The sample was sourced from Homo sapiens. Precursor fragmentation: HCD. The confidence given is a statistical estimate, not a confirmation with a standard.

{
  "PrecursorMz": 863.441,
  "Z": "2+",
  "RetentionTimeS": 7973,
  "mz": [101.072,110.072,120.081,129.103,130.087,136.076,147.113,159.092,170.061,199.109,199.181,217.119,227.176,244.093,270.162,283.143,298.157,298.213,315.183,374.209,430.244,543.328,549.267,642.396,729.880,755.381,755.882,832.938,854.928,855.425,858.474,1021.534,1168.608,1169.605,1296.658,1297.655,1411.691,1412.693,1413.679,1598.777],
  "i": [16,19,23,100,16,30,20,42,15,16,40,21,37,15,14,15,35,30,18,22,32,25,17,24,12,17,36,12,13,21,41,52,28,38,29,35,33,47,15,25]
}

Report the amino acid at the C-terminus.
T, that is, threonine.

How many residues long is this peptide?
Number of residues: 14.

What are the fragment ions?
217.119 [y2 +PT] | 430.244 [y4 +GR] | 543.328 [y5 +L] | 642.396 [y6 +V] | 858.474 [y8 +SE] | 1021.534 [y9 +Y] | 1168.608 [y10 +F] | 1296.658 [y11 +Q] | 1411.691 [y12 +D] | 315.183 [b2 +KW] | 755.381 [b12^2] | 199.109 [y2-H2O] | 298.157 [b2-NH3] | 854.928 [parent-NH3^2] | 244.093 [int(DQ)] | 101.072 [Q immonium] | 120.081 [F immonium] | 136.076 [Y immonium] | 159.092 [W immonium] | 855.425 [parent-NH3^2 13C] | 1169.605 [y10 13C] | 1297.655 [y11 13C] | 1412.693 [y12 13C]

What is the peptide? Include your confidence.
KWDQFYSEVLGRPT 99%

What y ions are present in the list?
y2, y4, y5, y6, y8, y9, y10, y11 and y12.

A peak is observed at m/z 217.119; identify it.
The peak at m/z 217.119 belongs to y2, i.e. the last 2 residues (PT), charge 1+.